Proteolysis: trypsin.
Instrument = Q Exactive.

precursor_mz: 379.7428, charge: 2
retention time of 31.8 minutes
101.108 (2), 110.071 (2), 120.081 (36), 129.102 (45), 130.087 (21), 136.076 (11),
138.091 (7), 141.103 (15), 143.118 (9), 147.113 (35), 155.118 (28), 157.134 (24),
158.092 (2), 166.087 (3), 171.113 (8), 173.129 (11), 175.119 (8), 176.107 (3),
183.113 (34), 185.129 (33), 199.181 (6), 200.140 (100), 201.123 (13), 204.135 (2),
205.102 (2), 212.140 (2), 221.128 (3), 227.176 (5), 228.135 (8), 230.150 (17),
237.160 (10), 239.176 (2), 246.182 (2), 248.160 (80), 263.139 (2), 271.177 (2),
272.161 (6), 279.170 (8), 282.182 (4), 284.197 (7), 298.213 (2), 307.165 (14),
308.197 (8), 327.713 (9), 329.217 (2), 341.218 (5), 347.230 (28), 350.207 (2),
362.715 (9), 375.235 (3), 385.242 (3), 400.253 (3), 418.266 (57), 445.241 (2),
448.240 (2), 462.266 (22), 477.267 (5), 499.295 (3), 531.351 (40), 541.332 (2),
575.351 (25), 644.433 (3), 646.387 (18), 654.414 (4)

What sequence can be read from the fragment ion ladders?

The precursor ion (m/z 379.7428, charge 2+) has a neutral mass of 757.471 Da.

Stepping through the y ions from the C-terminus, beginning from water plus a proton (19.018):
y1 147.113: +128.095 = K
y2 248.160: +101.047 = T
y3 347.230: +99.070 = V
y4 418.266: +71.036 = A
y5 531.351: +113.085 = L/I
y6 644.433: +113.082 = L/I
Subtracting the last y ion from MH+: 114.05 = N

b series (read from the N-terminus; start 1.007, a proton):
b2 228.135: +227.128 = tentatively A + R, or L/I + N, or Q + V, order unknown
b3 341.218: +113.083 = L/I

With a calculated mass of 757.470 Da, NLLAVTK is the matched peptide. Telling L from I takes more than these masses.

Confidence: 99%
Peak annotations:
- 200.140: a2
- 248.160: y2
- 418.266: y4
- 129.102: y1-H2O
- 531.351: y5
- 147.113: y1
- 185.129: internal LA
- 347.230: y3
- 157.134: internal LA-CO
- 130.087: y1-NH3
- 230.150: y2-H2O
- 201.123: y4-NH3^2
- 143.118: internal AV-CO
- 228.135: b2
- 171.113: internal AV
- 284.197: internal LAV
- 199.181: internal LL-CO
- 272.161: internal AVT
- 341.218: b3
- 227.176: internal LL
- 644.433: y6
- 400.253: y4-H2O
- 385.242: internal LAVT
- 101.108: imm(K)
- 329.217: y3-H2O
- 298.213: internal LLA